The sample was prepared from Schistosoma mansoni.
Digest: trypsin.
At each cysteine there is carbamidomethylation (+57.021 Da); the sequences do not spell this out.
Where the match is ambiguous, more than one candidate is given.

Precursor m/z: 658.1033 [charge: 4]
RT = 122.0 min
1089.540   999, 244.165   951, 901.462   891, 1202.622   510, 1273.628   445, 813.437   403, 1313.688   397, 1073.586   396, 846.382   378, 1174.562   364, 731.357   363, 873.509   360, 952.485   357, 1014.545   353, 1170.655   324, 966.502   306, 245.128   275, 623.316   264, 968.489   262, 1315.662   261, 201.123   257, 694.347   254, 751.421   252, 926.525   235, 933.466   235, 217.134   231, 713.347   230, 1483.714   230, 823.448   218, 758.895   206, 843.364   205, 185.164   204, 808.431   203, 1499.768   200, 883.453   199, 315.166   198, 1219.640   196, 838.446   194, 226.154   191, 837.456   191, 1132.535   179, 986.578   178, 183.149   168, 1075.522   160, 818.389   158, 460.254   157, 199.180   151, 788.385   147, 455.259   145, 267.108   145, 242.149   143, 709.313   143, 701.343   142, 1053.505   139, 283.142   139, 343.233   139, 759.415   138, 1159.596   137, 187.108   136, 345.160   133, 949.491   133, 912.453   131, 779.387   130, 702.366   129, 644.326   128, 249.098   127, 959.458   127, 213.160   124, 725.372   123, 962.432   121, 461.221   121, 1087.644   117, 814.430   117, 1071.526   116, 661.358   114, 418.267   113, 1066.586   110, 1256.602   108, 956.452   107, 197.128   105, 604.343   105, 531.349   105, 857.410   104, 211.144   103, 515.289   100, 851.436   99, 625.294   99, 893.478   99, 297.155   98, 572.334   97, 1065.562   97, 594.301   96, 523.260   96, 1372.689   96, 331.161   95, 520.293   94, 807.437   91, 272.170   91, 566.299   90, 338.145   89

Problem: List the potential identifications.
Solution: LSDKAESLGLVNSIIHDAGHTQVPK
Confidence: 0.99
Close rivals: none in contention

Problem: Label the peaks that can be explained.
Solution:
  201.123 b2
  226.154 y2-H2O
  244.165 y2
  315.166 int(DKA)
  331.161 int(SDK)
  343.233 y3
  515.289 b5
  572.334 y5
  644.326 b6
  713.347 b7-H2O
  731.357 b7
  758.895 y14(2+)
  808.431 y15(2+)
  837.456 y8
  883.453 b9-H2O
  893.478 y17(2+)
  901.462 b9
  952.485 y9
  1014.545 b10
  1071.526 y10-H2O
  1089.540 y10
  1202.622 y11
  1499.768 y14-NH3

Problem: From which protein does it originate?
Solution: peptidyl-tRNA hydrolase (G4VFP2), residues 110 to 134.